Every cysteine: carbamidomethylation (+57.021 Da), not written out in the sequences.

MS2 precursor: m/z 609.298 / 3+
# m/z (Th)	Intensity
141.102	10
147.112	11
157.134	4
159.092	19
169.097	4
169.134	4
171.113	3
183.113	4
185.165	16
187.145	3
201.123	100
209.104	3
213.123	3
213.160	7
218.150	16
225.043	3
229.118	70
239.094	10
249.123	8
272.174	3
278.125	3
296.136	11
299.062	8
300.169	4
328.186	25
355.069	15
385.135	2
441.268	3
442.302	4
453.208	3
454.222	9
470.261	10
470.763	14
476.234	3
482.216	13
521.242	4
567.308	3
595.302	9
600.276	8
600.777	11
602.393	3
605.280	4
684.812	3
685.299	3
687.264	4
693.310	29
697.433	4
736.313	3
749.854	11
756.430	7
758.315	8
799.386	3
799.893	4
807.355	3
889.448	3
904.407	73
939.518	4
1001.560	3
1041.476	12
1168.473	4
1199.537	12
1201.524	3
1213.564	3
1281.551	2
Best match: DLVIWSAHPAMEEEAK
Match confidence: 99%
Matched intensity: 75% | From protein: Putative dehydrogenase (Bd3160, Q6MIJ6) | Residues: 231-246 | Species: Bdellovibrio bacteriovorus | Neutral mass: 1824.872 Da
Matched peaks: y1 at 147.112; y2 at 218.150; y4 at 476.234; y5 at 605.280; y6 at 736.313; y7 at 807.355; y8 at 904.407; y9 at 1041.476; y9++ at 521.242; y11 at 1199.537; y11++ at 600.276; y12++ at 693.310; y13++ at 749.854; y14++ at 799.386; b2 at 229.118; b3 at 328.186; b4 at 441.268; a2 at 201.123; int. PA-CO at 141.102; int. PA at 169.097; int. LV-CO at 185.165; int. AH at 209.104; int. LV at 213.160; int. IW-CO at 272.174; int. SAH-H2O at 278.125; int. SAH at 296.136; int. IW at 300.169; int. WSAH at 482.216; int. PAMEEE at 687.264; Imm-W at 159.092; y11++ isotope at 600.777; y14++ isotope at 799.893

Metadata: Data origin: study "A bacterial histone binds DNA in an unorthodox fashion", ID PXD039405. Experimental condition: organism: Bdellovibrio bacteriovorus; material: cells; extract: whole cell extract; method: Q Exactive, HCD, 120 min gradient. Proteolysis: trypsin. How were the ions fragmented? By HCD.